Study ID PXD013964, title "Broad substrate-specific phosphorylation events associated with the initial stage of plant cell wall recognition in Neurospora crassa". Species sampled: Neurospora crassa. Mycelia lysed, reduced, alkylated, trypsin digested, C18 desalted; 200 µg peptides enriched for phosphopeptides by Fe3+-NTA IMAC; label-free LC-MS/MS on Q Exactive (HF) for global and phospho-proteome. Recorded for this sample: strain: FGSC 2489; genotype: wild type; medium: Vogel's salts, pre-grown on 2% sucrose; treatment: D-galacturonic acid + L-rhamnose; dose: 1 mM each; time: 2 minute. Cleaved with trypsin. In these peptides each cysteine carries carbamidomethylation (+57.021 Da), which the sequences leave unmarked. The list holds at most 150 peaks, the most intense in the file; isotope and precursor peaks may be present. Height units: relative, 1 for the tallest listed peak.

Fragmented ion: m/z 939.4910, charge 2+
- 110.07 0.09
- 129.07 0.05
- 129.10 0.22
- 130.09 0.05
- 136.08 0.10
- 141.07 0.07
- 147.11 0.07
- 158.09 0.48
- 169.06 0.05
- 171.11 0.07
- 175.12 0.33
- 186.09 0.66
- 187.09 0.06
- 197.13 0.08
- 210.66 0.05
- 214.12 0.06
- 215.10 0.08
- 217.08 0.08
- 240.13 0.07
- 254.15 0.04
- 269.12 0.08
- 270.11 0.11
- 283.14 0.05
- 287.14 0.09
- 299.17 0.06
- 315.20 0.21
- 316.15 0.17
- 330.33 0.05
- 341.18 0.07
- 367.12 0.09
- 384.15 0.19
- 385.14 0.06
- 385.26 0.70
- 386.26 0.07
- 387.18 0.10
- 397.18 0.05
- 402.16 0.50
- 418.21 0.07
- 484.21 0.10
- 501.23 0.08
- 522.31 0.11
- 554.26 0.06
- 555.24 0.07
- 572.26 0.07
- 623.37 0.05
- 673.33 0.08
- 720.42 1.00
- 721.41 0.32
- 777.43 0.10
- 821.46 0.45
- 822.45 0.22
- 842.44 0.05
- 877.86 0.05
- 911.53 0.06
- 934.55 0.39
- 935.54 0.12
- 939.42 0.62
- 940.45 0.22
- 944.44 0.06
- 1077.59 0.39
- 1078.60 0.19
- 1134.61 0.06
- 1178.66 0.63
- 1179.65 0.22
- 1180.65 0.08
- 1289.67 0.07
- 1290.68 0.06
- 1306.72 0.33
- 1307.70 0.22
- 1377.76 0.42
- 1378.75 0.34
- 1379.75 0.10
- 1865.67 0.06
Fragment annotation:
720.42 y6
385.26 y3
186.09 b2
1178.66 y10
402.16 b4
158.09 a2
821.46 y7
1377.76 y12
934.55 y8
1306.72 y11
175.12 y1
721.41 y6 isotope
384.15 b4-H2O
522.31 y4
270.11 b3-NH3
484.21 b5-NH3
287.14 b3
110.07 H immonium
215.10 internal DV
501.23 b5
269.12 b3-H2O
217.08 internal TD
386.26 y3 isotope
555.24 b6-NH3
171.11 internal VA
572.26 b6
1289.67 y11-NH3
299.17 internal VAQ
385.14 b4-NH3
1290.68 y11-NH3 isotope
944.44 b9
554.26 b6-H2O
187.09 b2 isotope
623.37 y5
169.06 b2-NH3
Putative peptide: NATDVAQTE[+14.0157]LTPTHPIR
Reliability: 0.90
Chemical formula: C80H132N24O28; Theoretical neutral mass: 1876.9643 Da; Precursor error: +1.7 ppm; Intensity explained: 62%; Backbone bonds with an ion: 13 of 16; Source protein: DNA damage checkpoint protein rad24 (nfh-1, V5IRL8); Organism: Neurospora crassa; Precursor neutral mass: 1876.967 Da; Residues whose order the peaks leave open: N1-A2, T8-E9, P15-I16